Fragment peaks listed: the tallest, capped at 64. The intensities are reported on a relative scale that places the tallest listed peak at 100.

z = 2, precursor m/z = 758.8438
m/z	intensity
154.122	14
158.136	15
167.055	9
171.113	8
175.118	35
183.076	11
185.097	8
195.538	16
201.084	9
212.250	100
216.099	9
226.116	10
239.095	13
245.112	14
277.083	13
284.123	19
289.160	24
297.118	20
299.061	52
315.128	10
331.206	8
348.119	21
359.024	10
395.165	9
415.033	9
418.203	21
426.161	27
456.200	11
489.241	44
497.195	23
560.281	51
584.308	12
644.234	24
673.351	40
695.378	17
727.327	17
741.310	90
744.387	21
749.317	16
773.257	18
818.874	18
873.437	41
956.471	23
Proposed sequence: [-17.0265]-QANEAM[+15.9949]EALAAENR (fairly confident)
Chemical formula: C60H97N19O25S
Bond coverage: 12 of 13
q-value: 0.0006
Neutral mass: 1515.673 Da
Residues whose order the peaks leave open: Q1-A2
Marked peaks:
560.281,y5
489.241,y4
873.437,y8
673.351,y6
175.118,y1
426.161,b4
289.160,y2
644.234,b6
497.195,b5
956.471,y9-64
418.203,y3
348.119,EAM[+15.9949] internal
744.387,y7
297.118,b3
773.257,b7
183.076,b2
315.128,ANE internal

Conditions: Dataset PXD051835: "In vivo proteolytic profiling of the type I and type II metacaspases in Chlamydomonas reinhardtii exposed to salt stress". This sample is of Chlamydomonas reinhardtii origin. The proteins were cleaved with trypsin. What were the spectra measured on? Q Exactive HF.